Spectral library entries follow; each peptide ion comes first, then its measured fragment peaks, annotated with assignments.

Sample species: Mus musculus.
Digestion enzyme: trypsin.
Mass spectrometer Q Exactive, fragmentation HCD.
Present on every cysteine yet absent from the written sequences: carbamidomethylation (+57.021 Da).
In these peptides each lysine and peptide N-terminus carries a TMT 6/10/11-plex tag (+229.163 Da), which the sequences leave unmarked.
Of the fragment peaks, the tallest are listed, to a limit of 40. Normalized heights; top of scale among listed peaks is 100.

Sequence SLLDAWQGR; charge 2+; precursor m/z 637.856
101.071 <17%> [Q immonium]  110.071 <22%>  112.087 <11%> [R-NH3 immonium]  116.071 <8%>  136.075 <13%>
158.092 <18%> [y(1)-NH3]  159.091 <63%> [W immonium]  173.149 <7%>  175.119 <35%> [y(1)]  186.153 <7%>
187.086 <6%>  188.159 <7%>  215.114 <7%> [y(2)-NH3]  230.170 <70%> [tag ion]  232.140 <10%> [y(2)]
289.207 <13%> [a(1)]  315.144 <7%> [int. WQ]  317.202 <30%> [b(1)]  325.161 <7%>  326.145 <8%>
343.172 <11%> [y(3)-NH3]  360.198 <6%> [y(3)]  376.275 <10%>  402.291 <11%> [a(2)]  430.286 <25%> [b(2)]
543.369 <17%> [b(3)]  546.277 <7%> [y(4)]  617.314 <100%> [y(5)]  658.396 <90%> [b(4)]  729.433 <54%> [b(5)]
732.341 <13%> [y(6)]  845.425 <12%> [y(7)]  887.518 <10%> [a(6)]  915.512 <11%> [b(6)]  958.509 <10%> [y(8)]
1045.540 <15%>  1116.578 <17%>  1117.577 <29%>  1119.588 <22%>  1120.585 <25%>
Confidence: 99%

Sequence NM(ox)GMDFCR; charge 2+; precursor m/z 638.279
101.071 <8%>  110.072 <43%>  112.087 <16%> [R-NH3 immonium]  114.825 <9%>  115.087 <8%>
120.081 <28%> [F immonium]  133.043 <20%> [C(cam) immonium]  136.665 <9%>  158.092 <16%> [y(1)-NH3]  164.971 <8%>
165.385 <8%>  175.119 <60%> [y(1)]  230.170 <67%> [tag ion]  248.181 <32%>  255.145 <8%>
258.388 <9%>  307.649 <15%>  316.218 <31%> [a(1)]  318.123 <15%> [y(2)-NH3]  336.646 <9%>
337.546 <12%>  344.213 <15%> [b(1)]  376.275 <16%>  458.116 <8%>  459.542 <10%>
482.218 <55%> [y(3)]  482.308 <8%>  570.761 <16%>  606.278 <100%> [parent-CH4SO^2]  659.876 <10%>
661.106 <8%>  730.339 <52%> [b(5)-CH4SO]  785.305 <11%> [y(6)]  868.343 <9%> [y(7)-CH4SO]  1030.752 <12%>
1033.164 <11%>  1053.423 <9%>  1054.423 <17%>  1056.434 <14%>  1057.429 <15%>
Confidence: 90%
Other possibilities: NMGM(ox)DFCR (5%)

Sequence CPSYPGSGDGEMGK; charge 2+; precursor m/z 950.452
136.076 <11%> [Y immonium]  138.055 <29%>  168.065 <10%>  173.149 <12%>  175.119 <7%>
175.156 <8%>  176.160 <9%>  185.092 <7%> [int. PS]  188.160 <8%>  204.086 <13%>
230.170 <100%> [tag ion]  337.584 <8%>  362.205 <66%> [a(1)]  376.275 <15%> [y(1)]  390.200 <85%> [b(1)]
414.162 <10%> [int. PGSGD]  433.297 <21%> [y(2)]  458.159 <7%>  459.600 <6%>  546.290 <8%> [a(3)]
564.337 <22%> [y(3)]  574.285 <27%> [b(3)]  582.282 <13%> [y(10)^2]  661.593 <7%>  709.353 <32%> [a(4)]
719.339 <7%> [b(4)-H2O]  737.348 <30%> [b(4)]  750.400 <49%> [y(5)]  886.574 <21%>  922.447 <10%> [y(7)]
1030.861 <7%>  1034.083 <9%>  1066.501 <9%> [y(9)]  1150.505 <12%> [b(9)]  1163.555 <72%> [y(10)]
1510.704 <23%> [y(13)]  1742.767 <7%>  1745.774 <7%>  1831.709 <7%>  1835.495 <6%>
Confidence: 99%

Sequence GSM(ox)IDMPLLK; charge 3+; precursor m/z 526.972
101.071 <11%>  102.055 <11%>  104.053 <19%> [M immonium]  110.071 <45%>  115.087 <30%>
120.081 <54%>  136.076 <33%>  175.119 <13%>  183.149 <40%>  197.128 <15%>
198.123 <10%>  211.144 <16%>  215.139 <20%>  226.118 <37%>  230.170 <79%> [tag ion]
248.180 <36%>  294.217 <8%>  329.238 <8%>  343.189 <10%>  374.223 <12%> [b(2)]
376.275 <100%> [y(1)]  435.284 <11%>  447.312 <36%>  489.359 <76%> [y(2)]  492.797 <75%>
505.264 <9%>  515.302 <62%>  521.258 <34%> [b(3)]  529.794 <9%>  560.396 <20%>
561.399 <20%>  602.443 <24%> [y(3)]  651.371 <9%>  678.364 <22%>  679.368 <32%>
685.371 <51%> [b(5)-CH4SO]  699.495 <32%> [y(4)]  733.374 <14%>  749.368 <36%> [b(5)]  880.407 <12%> [b(6)]
Confidence: 95%